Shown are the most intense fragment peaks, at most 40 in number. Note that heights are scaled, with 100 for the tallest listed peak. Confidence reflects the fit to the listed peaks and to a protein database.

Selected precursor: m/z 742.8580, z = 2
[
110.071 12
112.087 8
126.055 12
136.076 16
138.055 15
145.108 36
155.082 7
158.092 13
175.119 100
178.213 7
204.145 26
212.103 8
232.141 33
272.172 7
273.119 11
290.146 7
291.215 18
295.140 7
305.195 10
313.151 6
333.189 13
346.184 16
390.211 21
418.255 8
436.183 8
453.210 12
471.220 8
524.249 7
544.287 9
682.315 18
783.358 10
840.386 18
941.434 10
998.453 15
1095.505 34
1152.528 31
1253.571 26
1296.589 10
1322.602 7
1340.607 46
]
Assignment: (+144.10)-STGPGTGTGTAYDR - near certain, 99%
Mods: an iTRAQ 4-plex tag on the N-terminus | Cleavages seen: 12 of 13 | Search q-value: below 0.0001 | Protein match: Claudin-3 (Cldn3, Q9Z0G9) | Location: 202-215 | Observed mass: 1483.701 Da | Residues whose order the peaks leave open: G9-T10
Peak labels: 175.119 = y1, 145.108 = intact tag, 1095.505 = y11, 232.141 = b1, 1152.528 = y12, 1253.571 = y13, 204.145 = a1, 390.211 = b3, 840.386 = y8, 682.315 = y6, 136.076 = imm Y, 998.453 = y10, 333.189 = b2, 158.092 = y1-NH3, 453.210 = y3, 273.119 = y2-NH3, 305.195 = a2, 783.358 = y7, 941.434 = y9, 544.287 = b5, 112.087 = imm R-NH3, 212.103 = int(GPG), 436.183 = y3-NH3, 471.220 = y9 2+, 290.146 = y2, 155.082 = int(GP), 524.249 = y4, 313.151 = int(TGPG)

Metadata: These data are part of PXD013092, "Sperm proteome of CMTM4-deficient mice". Organism of origin: Mus musculus. Sample conditions: material: sperm; itraq mix: Cmtm4 knockout and wild type. enzyme=trypsin. Instrument used: Q Exactive.